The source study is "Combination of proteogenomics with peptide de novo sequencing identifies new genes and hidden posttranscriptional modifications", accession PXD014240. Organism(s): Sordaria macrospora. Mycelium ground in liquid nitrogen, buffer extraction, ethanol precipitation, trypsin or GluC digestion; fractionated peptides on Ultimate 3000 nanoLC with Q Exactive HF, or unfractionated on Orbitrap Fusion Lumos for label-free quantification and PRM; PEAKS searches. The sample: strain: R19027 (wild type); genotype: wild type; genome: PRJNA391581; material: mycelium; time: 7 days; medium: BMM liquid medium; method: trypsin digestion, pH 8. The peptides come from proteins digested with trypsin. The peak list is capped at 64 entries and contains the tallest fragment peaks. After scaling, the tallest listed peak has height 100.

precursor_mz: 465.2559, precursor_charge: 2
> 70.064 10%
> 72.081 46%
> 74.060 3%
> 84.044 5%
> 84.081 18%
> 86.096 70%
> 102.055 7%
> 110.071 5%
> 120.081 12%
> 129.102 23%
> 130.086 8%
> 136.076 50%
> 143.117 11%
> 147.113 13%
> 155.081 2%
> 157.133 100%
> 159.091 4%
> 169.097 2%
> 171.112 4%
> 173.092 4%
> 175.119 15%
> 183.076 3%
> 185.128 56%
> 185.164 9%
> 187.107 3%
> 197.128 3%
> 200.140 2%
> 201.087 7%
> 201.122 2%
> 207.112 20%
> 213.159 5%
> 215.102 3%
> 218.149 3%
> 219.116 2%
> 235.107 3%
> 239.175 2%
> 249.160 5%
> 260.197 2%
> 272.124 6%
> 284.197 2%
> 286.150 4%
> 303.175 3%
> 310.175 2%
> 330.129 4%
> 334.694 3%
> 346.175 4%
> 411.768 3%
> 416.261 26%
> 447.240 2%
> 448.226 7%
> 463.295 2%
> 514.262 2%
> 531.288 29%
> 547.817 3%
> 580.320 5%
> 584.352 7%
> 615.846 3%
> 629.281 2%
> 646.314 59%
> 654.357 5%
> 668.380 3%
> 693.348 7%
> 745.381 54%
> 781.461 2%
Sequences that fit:
1) ALVDDLQR - high
Modifications: none
Error: -0.6 ppm
Bonds covered: 6 of 7
Source protein: Kinesin-like protein (SMACR_04781, A0A8S9A8R2)
Residues: 705-712
Order not shown by the fragments: A1-L2
Explained peaks: 157.133 (a2) | 86.096 (immonium L/I) | 646.314 (y5) | 185.128 (b2) | 745.381 (y6) | 72.081 (immonium V) | 531.288 (y4) | 416.261 (y3) | 175.119 (y1) | 185.164 (internal LV-CO) | 213.159 (internal LV) | 84.044 (immonium Q-NH3) | 330.129 (internal VDD) | 286.150 (y2-NH3) | 303.175 (y2) | 215.102 (internal VD) | 187.107 (internal VD-CO) | 284.197 (b3) | 629.281 (y5-NH3) | 514.262 (y4-NH3)